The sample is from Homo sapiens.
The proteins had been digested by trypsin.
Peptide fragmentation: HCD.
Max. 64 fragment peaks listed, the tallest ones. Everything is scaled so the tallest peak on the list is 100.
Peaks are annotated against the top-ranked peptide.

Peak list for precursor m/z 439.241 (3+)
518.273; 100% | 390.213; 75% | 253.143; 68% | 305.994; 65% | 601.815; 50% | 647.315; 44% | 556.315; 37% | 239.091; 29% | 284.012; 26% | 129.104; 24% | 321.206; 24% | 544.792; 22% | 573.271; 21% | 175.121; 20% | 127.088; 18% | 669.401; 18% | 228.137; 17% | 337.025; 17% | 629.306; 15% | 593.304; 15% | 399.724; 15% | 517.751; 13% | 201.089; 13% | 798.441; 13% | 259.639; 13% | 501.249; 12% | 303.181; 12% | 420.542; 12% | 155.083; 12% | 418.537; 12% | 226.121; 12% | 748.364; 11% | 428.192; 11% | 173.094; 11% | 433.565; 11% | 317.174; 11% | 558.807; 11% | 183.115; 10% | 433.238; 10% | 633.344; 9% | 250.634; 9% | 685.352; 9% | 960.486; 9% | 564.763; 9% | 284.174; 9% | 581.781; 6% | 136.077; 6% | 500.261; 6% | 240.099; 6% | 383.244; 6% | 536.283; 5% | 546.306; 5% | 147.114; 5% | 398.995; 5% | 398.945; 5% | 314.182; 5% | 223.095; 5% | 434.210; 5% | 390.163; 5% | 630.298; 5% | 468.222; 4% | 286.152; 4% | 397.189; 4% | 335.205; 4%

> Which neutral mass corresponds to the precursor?
1314.701 Da, the result of (m/z minus 1.00728) times 3.

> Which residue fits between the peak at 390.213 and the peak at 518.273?
Delta = 128.060; match: glutamine (Q) (residue mass 128.059).

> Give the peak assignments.
ion	m/z
y1+	175.12
y2+	303.18
y3+	390.21
y4+	518.27
y4++	259.64
y5+	647.32
y8+	960.49
y9++	544.79
y10++	601.82
b2+	228.14
b5+	556.32
b6+	669.40
b6++	335.21
b7+	798.44
b7++	399.72
y2-NH3+	286.15
y4-H2O+	500.26
y4-NH3+	501.25
y4-H2O++	250.63
y5-H2O+	629.31
y5-NH3+	630.30
y9-NH3++	536.28
y10-NH3++	593.30
parent-H2O+++	433.24
parent-NH3+++	433.57
int. AE-CO	173.09
int. AE	201.09

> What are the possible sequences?
LNKAEIEQSQR, 0.99

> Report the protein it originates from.
Ras-related protein Rab-28 (RAB28, P51157), residues 182 to 192.